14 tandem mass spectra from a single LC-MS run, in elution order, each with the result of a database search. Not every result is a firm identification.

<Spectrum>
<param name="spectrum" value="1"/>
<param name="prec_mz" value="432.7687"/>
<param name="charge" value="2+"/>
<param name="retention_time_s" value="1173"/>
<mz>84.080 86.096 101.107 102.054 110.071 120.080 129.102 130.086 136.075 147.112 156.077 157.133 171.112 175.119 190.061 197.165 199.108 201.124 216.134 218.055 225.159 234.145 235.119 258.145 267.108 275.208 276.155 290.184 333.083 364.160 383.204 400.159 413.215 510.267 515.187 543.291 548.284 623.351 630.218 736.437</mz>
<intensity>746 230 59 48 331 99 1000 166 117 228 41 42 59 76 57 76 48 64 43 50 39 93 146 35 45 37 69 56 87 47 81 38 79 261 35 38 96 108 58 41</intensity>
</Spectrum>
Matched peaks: 147.11: y1, 276.16: y2, 413.22: y3, 510.27: y4, 623.35: y5, 736.44: y6, 129.10: y1-18, 130.09: y1-17, 258.15: y2-18, 225.16: b2-17, 101.11: a1, 364.16: internal PHE, 84.08: imm K-17, 86.10: imm L/I, 102.05: imm E, 110.07: imm H
Putative peptide: KLLPHEK [firm]
Calculated monoisotopic mass: 863.5229 Da | Mass error: -0.0 ppm | Precursor neutral mass: 863.523 Da | Order taken from the database: none

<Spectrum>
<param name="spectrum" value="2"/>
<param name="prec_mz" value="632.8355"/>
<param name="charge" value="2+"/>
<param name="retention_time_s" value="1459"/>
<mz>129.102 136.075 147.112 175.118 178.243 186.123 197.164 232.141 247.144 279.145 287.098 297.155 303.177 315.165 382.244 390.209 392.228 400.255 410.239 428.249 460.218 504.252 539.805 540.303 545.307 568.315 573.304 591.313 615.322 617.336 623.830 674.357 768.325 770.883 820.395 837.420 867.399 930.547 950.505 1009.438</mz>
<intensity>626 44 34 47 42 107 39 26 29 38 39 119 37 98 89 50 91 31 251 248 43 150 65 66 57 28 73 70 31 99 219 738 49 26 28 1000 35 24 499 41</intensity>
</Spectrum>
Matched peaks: 175.12: y1, 232.14: y2, 303.18: y3, 390.21: y4, 504.25: y5, 617.34: y6, 674.36: y7, 837.42: y8, 950.51: y9, 539.81: y10^2, 568.32: y11^2, 315.17: b3, 428.25: b4, 591.31: b5, 820.40: y8-17, 297.16: b3-18, 410.24: b4-18, 573.30: b5-18, 400.26: a4, 623.83: parent-18^2, 186.12: internal GK, 136.08: imm Y, 540.30: y10^2 13C
Putative peptide: EGKLYGINSAGR [firm]
Calculated monoisotopic mass: 1263.6571 Da | Mass error: -0.6 ppm | Precursor neutral mass: 1263.656 Da | Order taken from the database: none

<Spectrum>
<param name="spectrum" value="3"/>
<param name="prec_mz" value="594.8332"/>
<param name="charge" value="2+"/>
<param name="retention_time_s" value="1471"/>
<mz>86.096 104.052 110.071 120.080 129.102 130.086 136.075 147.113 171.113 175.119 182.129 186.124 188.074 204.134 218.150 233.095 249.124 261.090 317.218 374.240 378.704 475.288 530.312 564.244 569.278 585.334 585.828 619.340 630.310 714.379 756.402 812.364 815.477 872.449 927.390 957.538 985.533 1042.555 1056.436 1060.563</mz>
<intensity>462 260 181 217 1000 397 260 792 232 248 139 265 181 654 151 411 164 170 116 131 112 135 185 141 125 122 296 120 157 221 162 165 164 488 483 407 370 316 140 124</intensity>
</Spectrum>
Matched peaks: 147.11: y1, 204.13: y2, 317.22: y3, 374.24: y4, 475.29: y5, 530.31: y10^2, 585.33: b5, 714.38: b6, 872.45: b8, 985.53: b9, 1042.56: b10, 129.10: y1-18, 130.09: y1-17, 186.12: y2-18, 957.54: a9, 585.83: parent-18^2, 171.11: internal GL, 86.10: imm L/I
Putative peptide: ERVTVETGLGK [firm]
Calculated monoisotopic mass: 1187.6510 Da | Mass error: +0.7 ppm | Precursor neutral mass: 1187.652 Da | Order taken from the database: R2-V5
Likely also present: MEDGGEYC(cam)VK (2+), giving 261.09: b2, 569.28: y4, 812.36: y7, 927.39: y8, 1056.44: y9

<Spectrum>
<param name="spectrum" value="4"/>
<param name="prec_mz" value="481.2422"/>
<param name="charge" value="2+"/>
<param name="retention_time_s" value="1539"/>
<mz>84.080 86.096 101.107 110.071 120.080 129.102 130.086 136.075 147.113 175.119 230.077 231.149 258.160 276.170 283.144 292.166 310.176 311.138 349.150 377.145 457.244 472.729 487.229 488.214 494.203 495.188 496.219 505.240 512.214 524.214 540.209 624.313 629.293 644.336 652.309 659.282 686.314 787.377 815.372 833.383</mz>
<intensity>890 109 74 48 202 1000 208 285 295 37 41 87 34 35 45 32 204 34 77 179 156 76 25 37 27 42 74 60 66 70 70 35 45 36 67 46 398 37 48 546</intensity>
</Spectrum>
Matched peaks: 147.11: y1, 310.18: y2, 457.24: y3, 629.29: y5, 686.31: y6, 833.38: y7, 276.17: b2, 505.24: b5, 652.31: b6, 815.37: b7, 129.10: y1-18, 130.09: y1-17, 292.17: y2-18, 258.16: b2-18, 487.23: b5-18, 488.21: b5-17, 101.11: a1, 624.31: a6, 787.38: a7, 472.73: parent-17^2, 230.08: internal GGD, 283.14: internal FY-28, 311.14: internal FY, 377.15: internal FGGD, 84.08: imm K-17, 120.08: imm F, 136.08: imm Y
Putative peptide: KFGGDFYK [firm]
Calculated monoisotopic mass: 960.4705 Da | Mass error: -0.7 ppm | Precursor neutral mass: 960.470 Da | Order taken from the database: G4-D5

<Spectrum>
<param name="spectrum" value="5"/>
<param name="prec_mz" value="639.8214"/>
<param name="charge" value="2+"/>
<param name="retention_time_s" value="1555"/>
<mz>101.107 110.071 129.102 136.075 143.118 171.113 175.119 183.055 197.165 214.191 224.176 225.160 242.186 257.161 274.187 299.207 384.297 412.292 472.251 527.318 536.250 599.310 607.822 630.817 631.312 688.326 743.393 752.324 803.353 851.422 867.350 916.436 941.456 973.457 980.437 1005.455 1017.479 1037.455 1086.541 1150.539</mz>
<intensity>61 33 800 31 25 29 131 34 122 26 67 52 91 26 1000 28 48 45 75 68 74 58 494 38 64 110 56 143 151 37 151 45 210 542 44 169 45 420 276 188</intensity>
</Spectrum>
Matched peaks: 175.12: y1, 274.19: y2, 536.25: y4, 752.32: y6, 867.35: y7, 980.44: y8, 1037.46: y9, 1150.54: y10, 242.19: b2, 299.21: b3, 412.29: b4, 527.32: b5, 743.39: b7, 1005.46: b9, 257.16: y2-17, 472.25: y4-64, 688.33: y6-64, 803.35: y7-64, 916.44: y8-64, 973.46: y9-64, 1086.54: y10-64, 224.18: b2-18, 225.16: b2-17, 941.46: b9-64, 101.11: a1, 214.19: a2, 384.30: a4, 607.82: parent-64^2, 630.82: parent-18^2, 631.31: parent-17^2, 143.12: internal LG-28, 171.11: internal LG
Putative peptide: KLGLDTDM(ox)DVR [firm]
Calculated monoisotopic mass: 1277.6286 Da | Mass error: -0.2 ppm | Precursor neutral mass: 1277.628 Da | Order taken from the database: T6-D7, M8-D9

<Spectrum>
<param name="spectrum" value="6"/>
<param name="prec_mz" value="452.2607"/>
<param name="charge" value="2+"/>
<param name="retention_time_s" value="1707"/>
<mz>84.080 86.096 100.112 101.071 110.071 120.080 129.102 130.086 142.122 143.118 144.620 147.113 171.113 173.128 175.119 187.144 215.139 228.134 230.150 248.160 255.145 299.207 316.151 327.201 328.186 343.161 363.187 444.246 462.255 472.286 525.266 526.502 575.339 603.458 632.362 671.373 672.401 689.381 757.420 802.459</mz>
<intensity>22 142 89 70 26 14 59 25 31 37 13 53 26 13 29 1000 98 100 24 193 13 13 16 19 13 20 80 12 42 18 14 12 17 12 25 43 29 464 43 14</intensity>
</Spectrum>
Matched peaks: 147.11: y1, 248.16: y2, 363.19: y3, 462.26: y4, 575.34: y5, 632.36: y6, 689.38: y7, 802.46: y8, 215.14: b2, 129.10: y1-18, 130.09: y1-17, 230.15: y2-18, 444.25: y4-18, 671.37: y7-18, 187.14: a2, 143.12: internal IG-28, 171.11: internal IG, 228.13: internal IGG, 316.15: internal VDT, 327.20: internal GGLV, 328.19: internal LVD, 84.08: imm K-17, 86.10: imm L/I
Putative peptide: TIGGLVDTK [firm]
Calculated monoisotopic mass: 902.5073 Da | Mass error: -0.5 ppm | Precursor neutral mass: 902.507 Da | Order taken from the database: none

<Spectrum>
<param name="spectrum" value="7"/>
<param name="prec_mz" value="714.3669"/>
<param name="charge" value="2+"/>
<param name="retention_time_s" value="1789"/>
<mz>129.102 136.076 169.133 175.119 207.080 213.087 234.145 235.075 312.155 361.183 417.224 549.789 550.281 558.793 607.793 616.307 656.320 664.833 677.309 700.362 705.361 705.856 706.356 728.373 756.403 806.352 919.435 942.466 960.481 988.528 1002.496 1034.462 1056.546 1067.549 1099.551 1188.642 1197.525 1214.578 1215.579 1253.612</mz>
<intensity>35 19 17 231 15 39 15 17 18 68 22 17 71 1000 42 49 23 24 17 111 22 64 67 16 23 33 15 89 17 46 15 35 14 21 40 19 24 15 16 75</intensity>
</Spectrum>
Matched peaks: 175.12: y1, 361.18: y3, 700.36: y6, 558.79: y9^2, 616.31: y10^2, 664.83: y11^2, 312.16: b3, 728.37: b6, 1067.55: b9, 1253.61: b11, 1002.50: y8-17, 1099.55: y9-17, 549.79: y9-18^2, 550.28: y9-17^2, 1214.58: y10-17, 607.79: y10-17^2, 656.32: y11-17^2, 169.13: a2, 705.36: parent-18^2, 705.86: parent-17^2, 213.09: internal PD, 417.22: internal PYR, 756.40: internal PYRPLE, 136.08: imm Y, 706.36: parent-17^2 13C, 1215.58: y10-17 13C
Putative peptide: VPDPYRPLEADR [firm]
Calculated monoisotopic mass: 1426.7205 Da | Mass error: -0.9 ppm | Precursor neutral mass: 1426.719 Da | Order taken from the database: P4-R6, P7-E9, A10-D11

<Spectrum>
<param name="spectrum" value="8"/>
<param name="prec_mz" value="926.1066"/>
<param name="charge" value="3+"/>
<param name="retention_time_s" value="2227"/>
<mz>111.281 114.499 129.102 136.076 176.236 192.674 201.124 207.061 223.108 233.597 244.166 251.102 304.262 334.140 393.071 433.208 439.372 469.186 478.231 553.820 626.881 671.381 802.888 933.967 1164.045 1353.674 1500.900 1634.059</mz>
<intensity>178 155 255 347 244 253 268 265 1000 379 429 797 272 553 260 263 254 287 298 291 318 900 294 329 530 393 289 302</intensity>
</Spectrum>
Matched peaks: 244.17: y2, 478.23: y4, 1353.67: y11, 933.97: y16^2, 251.10: b2, 129.10: y1-18, 334.14: b3-18, 433.21: b4-18, 223.11: a2, 201.12: internal TV, 136.08: imm Y
Putative peptide: SYTVTDNETGNQLEIDNKYIM(ox)SPK [tentative]
Precursor neutral mass: 2775.298 Da

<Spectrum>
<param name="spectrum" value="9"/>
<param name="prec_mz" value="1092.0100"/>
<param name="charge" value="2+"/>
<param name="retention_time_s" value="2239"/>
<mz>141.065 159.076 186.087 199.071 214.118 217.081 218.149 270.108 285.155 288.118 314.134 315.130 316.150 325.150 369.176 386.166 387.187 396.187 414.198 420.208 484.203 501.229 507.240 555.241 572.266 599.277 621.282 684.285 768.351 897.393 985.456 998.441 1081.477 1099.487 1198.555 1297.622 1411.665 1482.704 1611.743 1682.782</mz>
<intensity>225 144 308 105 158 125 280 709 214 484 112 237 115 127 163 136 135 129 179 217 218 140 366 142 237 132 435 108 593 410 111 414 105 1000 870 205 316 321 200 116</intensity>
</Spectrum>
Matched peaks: 218.15: y2, 420.21: y4, 507.24: y5, 621.28: y6, 768.35: y7, 897.39: y8, 998.44: y9, 1099.49: y10, 1198.56: y11, 1297.62: y12, 1411.67: y13, 1482.70: y14, 1611.74: y15, 1682.78: y16, 159.08: b2, 288.12: b3, 387.19: b4, 501.23: b5, 572.27: b6, 985.46: b10, 316.15: y3-17, 1081.48: y10-18, 141.07: b2-18, 270.11: b3-18, 369.18: b4-18, 484.20: b5-17, 555.24: b6-17, 684.29: b7-17, 186.09: internal NA, 199.07: internal SE-18, 214.12: internal VN, 217.08: internal SE, 285.16: internal VNA, 315.13: internal NAE, 386.17: internal NAEA, 414.20: internal EVNA
Putative peptide: ASEVNAEANVVTTEFNSSDAK [firm]
Calculated monoisotopic mass: 2182.0026 Da | Mass error: +1.3 ppm | Precursor neutral mass: 2182.005 Da | Order taken from the database: A1-S2, S18-D19, A20-K21

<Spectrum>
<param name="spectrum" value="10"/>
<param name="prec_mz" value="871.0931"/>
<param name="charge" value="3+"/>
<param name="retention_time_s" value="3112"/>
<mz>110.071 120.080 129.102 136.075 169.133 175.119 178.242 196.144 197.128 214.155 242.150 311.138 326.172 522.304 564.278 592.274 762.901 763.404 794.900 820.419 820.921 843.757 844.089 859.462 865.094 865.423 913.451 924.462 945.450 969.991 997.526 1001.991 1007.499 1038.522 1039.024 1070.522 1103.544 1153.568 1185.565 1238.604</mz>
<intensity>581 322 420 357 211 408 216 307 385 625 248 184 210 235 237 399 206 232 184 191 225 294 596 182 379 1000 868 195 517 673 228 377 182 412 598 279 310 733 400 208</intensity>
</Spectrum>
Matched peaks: 175.12: y1, 522.30: y4, 924.46: y7, 794.90: y12^2, 945.45: y15^2, 1001.99: y16^2, 1070.52: y17^2, 1185.57: y19^2, 242.15: b2, 1007.50: y8-64, 762.90: y12-64^2, 913.45: y15-64^2, 969.99: y16-64^2, 1038.52: y17-64^2, 1153.57: y19-64^2, 592.27: b5-17, 214.16: a2, 865.09: parent-18^3, 865.42: parent-17^3, 110.07: imm H, 120.08: imm F, 763.40: y12-64^2 13C, 1039.02: y17-64^2 13C
Putative peptide: QITEHLGEDRTIFM(ox)C(cam)IESLFR [good]
Calculated monoisotopic mass: 2610.2570 Da | Mass error: +0.2 ppm | Precursor neutral mass: 2610.257 Da | Order taken from the database: Q1-I2, T3-E4, G7-D9, R10-M14, C15-E17, S18-F20

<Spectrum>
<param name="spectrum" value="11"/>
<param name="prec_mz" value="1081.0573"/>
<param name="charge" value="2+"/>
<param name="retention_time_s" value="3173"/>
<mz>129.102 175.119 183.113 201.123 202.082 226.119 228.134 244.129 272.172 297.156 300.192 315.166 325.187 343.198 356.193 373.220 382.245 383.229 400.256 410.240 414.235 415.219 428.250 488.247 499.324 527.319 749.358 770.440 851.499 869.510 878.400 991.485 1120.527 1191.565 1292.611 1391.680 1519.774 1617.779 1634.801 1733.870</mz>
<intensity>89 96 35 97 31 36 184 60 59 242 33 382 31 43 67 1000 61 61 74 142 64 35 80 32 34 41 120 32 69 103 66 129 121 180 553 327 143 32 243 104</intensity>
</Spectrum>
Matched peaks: 175.12: y1, 373.22: y3, 488.25: y4, 749.36: y6, 878.40: y7, 991.49: y8, 1120.53: y9, 1191.57: y10, 1292.61: y11, 1391.68: y12, 1519.77: y13, 1634.80: y14, 1733.87: y15, 228.13: b2, 315.17: b3, 428.25: b4, 527.32: b5, 770.44: b7, 869.51: b8, 356.19: y3-17, 1617.78: y14-17, 297.16: b3-18, 410.24: b4-18, 851.50: b8-18, 400.26: a4, 499.32: a5, 183.11: internal SL-18, 201.12: internal SL, 202.08: internal NS, 244.13: internal DK, 300.19: internal SLV, 343.20: internal VDK, 414.24: internal NSLV, 415.22: internal SLVD
Putative peptide: LNSLVDKVTAELENFDPTR [firm]
Calculated monoisotopic mass: 2160.1063 Da | Mass error: -2.9 ppm | Precursor neutral mass: 2160.100 Da | Order taken from the database: L1-N2, N14-F15, P17-T18

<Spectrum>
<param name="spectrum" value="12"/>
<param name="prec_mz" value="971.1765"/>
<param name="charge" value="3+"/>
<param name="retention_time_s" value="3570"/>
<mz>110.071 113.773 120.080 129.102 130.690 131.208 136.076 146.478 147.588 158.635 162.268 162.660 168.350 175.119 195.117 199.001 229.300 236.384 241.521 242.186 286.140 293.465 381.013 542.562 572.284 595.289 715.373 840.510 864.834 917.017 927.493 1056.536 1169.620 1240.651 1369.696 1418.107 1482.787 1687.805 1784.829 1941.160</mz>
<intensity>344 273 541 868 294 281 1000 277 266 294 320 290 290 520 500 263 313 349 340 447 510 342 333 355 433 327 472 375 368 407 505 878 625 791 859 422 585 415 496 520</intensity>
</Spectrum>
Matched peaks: 175.12: y1, 572.28: y4, 927.49: y7, 1056.54: y8, 1169.62: y9, 1240.65: y10, 1369.70: y11, 1482.79: y12, 286.14: b3, 715.37: b13^2, 136.08: imm Y
Putative peptide: VADMDKGTELKLQIEALEELLYAYR [good]
Calculated monoisotopic mass: 2910.5049 Da | Mass error: +1.0 ppm | Precursor neutral mass: 2910.508 Da | Order taken from the database: V1-D3, M4-Q13, E19-L21, Y22-Y24

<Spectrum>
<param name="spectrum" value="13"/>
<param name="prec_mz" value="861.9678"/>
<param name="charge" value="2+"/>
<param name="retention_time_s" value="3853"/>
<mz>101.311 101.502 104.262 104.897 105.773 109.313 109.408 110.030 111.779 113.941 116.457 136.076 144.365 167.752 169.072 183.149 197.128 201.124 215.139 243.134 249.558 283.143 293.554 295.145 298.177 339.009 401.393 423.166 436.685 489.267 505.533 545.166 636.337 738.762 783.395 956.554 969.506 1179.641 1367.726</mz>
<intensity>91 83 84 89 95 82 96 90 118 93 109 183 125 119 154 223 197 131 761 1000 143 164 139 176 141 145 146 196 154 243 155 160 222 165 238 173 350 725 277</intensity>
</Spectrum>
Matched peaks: 489.27: y4, 636.34: y5, 969.51: y8, 1179.64: y10, 1367.73: y12, 243.13: b2, 215.14: a2, 201.12: internal IS, 295.15: internal FF, 298.18: internal PIS
Putative peptide: ELISTPISVFFNIDK [firm]
Calculated monoisotopic mass: 1721.9240 Da | Mass error: -1.7 ppm | Precursor neutral mass: 1721.921 Da | Order taken from the database: E1-L2, S4-T5, P6-I7, S8-F10, N12-K15

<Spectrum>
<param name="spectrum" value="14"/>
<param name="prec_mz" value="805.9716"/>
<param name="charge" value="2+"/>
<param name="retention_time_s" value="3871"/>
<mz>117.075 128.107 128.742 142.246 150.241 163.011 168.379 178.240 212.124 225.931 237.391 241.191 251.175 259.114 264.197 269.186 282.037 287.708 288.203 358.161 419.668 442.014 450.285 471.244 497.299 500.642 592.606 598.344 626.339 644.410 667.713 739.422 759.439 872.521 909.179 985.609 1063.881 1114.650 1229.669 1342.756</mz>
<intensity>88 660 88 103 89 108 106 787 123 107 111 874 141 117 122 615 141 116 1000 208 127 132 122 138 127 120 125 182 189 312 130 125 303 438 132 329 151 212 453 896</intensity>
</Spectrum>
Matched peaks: 288.20: y2, 872.52: y7, 985.61: y8, 626.34: b6, 739.42: b7
Putative peptide: TPALGWINKDVKIR [tentative]
Precursor neutral mass: 1609.929 Da

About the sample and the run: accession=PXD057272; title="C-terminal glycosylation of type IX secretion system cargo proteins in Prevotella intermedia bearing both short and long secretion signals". Origin (species): Prevotella intermedia ATCC 25611 = DSM 20706. Sample conditions: strain: ATCC 25611; medium: brain-heart infusion and tryptic soy broth with hemin, vitamin K and cysteine; time: 24 h growth. Proteolytic enzyme: trypsin. Which instrument? Orbitrap Fusion Lumos.